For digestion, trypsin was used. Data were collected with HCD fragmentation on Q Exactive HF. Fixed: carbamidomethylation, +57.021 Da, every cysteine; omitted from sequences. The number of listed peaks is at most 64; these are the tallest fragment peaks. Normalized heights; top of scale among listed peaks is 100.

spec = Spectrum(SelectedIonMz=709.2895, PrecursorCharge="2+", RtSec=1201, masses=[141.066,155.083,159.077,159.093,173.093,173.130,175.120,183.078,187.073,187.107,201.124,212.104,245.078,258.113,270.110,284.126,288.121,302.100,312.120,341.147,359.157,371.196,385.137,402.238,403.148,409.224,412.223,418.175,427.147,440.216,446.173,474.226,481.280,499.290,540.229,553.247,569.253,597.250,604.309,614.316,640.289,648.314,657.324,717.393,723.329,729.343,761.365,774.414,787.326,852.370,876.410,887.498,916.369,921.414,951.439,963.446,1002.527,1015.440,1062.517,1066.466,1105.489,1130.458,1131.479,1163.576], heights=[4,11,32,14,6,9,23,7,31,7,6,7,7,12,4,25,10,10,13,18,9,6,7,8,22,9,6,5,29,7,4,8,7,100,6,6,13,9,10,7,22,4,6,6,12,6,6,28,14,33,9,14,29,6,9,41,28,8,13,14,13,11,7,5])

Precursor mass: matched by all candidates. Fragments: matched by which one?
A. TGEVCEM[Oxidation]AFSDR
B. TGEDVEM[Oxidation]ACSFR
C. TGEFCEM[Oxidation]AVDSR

TGEDVEM[Oxidation]ACSFR, option B.

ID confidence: almost certain
Explained peaks: {"141.066": "b2-H2O", "159.077": "b2", "175.120": "y1", "270.110": "b3-H2O", "288.121": "b3", "302.100": "int(GED)", "385.137": "b4-H2O", "403.148": "b4", "409.224": "y3", "569.253": "y4", "640.289": "y5", "723.329": "y6-CH4SO", "787.326": "y6", "852.370": "y7-CH4SO", "916.369": "y7", "951.439": "y8-CH4SO", "1015.440": "y8", "1066.466": "y9-CH4SO", "1130.458": "y9"}